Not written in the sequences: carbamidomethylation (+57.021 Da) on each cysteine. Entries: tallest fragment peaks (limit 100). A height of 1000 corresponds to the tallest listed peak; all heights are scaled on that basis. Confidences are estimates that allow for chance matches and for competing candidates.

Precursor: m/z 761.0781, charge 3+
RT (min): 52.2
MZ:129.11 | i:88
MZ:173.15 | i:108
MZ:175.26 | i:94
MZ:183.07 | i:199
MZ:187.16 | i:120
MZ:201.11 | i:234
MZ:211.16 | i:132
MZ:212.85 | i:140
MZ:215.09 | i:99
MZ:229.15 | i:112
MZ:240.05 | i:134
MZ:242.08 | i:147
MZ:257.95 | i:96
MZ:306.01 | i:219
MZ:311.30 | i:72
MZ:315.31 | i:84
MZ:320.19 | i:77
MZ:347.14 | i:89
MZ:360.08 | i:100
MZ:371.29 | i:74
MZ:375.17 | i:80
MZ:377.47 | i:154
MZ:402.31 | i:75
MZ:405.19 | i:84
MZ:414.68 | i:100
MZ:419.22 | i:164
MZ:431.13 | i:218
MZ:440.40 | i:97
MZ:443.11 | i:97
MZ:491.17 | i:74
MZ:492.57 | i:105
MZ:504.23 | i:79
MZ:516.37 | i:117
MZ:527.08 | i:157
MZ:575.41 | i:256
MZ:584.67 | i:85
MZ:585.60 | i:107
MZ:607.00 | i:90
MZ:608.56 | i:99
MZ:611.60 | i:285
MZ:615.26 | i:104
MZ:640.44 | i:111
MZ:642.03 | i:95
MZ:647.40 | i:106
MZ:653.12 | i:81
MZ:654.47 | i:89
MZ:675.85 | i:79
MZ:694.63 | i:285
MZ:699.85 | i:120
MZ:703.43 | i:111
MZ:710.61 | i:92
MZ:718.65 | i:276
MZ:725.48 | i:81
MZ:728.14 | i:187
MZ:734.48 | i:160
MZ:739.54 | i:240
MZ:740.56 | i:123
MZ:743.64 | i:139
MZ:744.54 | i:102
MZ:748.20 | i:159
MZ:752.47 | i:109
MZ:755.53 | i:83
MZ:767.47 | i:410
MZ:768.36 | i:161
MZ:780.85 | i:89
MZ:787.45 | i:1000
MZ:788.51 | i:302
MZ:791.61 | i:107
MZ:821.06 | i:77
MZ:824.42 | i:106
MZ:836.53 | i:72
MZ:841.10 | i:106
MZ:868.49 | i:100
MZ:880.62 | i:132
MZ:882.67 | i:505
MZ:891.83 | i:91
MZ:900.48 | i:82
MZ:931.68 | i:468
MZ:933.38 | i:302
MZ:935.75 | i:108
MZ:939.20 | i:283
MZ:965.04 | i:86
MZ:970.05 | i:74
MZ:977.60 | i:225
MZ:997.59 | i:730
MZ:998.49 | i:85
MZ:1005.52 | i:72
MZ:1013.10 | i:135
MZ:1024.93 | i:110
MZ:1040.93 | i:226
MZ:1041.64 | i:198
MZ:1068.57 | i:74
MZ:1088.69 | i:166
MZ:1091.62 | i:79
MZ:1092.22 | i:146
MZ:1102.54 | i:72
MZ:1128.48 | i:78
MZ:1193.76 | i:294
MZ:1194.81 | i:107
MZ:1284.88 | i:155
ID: VTGFLGADKAKPVPIPDAEAER 99%
Molecular formula: C102H165N27O32
Calculated monoisotopic mass: 2280.2114 Da
Bond coverage: 11 of 21
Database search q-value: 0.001
Protein's organism: Methylorubrum extorquens
Neutral mass: 2280.212 Da
Fragment ions:
- y1, 175.26
- y3, 375.17
- y4, 504.23
- y7, 787.45
- y8, 900.48
- y9, 997.59
- y11, 1193.76
- y17++, 882.67
- y18++, 939.20
- y21++, 1091.62
- b2, 201.11
- b11, 1088.69
- b13, 1284.88
- b15++, 748.20
- b18-H2O++, 880.62
- b6 or y5, 575.41
- y7 isotope, 788.51
- y9 isotope, 998.49
- y11 isotope, 1194.81

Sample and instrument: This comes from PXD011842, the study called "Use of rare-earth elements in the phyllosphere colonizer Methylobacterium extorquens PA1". The sample material stems from Methylorubrum extorquens PA1. Sample details: strain: PA1; material: bacterial cells. Protein digestion was performed with trypsin. The instrument was Orbitrap Fusion, and the fragmentation method was HCD. Low-resolution MS/MS; allow 0.5 m/z on fragment masses.